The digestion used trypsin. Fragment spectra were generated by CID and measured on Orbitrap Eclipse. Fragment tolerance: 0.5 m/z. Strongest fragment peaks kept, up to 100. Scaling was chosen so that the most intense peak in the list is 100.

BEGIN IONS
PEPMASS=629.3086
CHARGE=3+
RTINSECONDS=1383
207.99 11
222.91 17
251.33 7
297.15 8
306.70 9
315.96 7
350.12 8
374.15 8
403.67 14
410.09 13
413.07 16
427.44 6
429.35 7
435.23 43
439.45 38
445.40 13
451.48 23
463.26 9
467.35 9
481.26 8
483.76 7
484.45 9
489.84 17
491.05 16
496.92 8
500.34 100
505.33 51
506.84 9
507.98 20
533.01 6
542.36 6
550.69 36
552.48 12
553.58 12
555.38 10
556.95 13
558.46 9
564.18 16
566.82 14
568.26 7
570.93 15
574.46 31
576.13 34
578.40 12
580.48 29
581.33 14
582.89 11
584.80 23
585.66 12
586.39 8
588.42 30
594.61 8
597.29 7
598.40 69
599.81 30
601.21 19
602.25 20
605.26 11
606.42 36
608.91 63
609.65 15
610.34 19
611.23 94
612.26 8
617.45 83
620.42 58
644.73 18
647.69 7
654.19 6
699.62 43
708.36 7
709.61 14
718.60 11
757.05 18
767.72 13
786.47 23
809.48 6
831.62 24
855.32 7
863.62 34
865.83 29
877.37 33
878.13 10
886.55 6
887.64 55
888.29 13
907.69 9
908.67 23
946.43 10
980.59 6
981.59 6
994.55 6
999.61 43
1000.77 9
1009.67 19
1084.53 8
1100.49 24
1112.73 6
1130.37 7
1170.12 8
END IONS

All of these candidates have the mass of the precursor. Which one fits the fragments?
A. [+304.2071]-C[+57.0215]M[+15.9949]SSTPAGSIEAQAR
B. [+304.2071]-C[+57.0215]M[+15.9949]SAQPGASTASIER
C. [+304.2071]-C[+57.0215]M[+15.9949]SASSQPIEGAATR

A = [+304.2071]-C[+57.0215]M[+15.9949]SSTPAGSIEAQAR.

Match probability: 95%
Fragment ions: y10++ at 500.34 | b5 at 887.64 | b3 at 699.62 | y10 at 999.61 | y11++ at 550.69 | y5 at 574.46 | y8 at 831.62 | b4 at 786.47 | b12++ at 757.05 | b8++ at 556.95 | y4 at 445.40 | y10 isotope at 1000.77 | y4-H2O at 427.44 | y10-H2O at 981.59 | b8 at 1112.73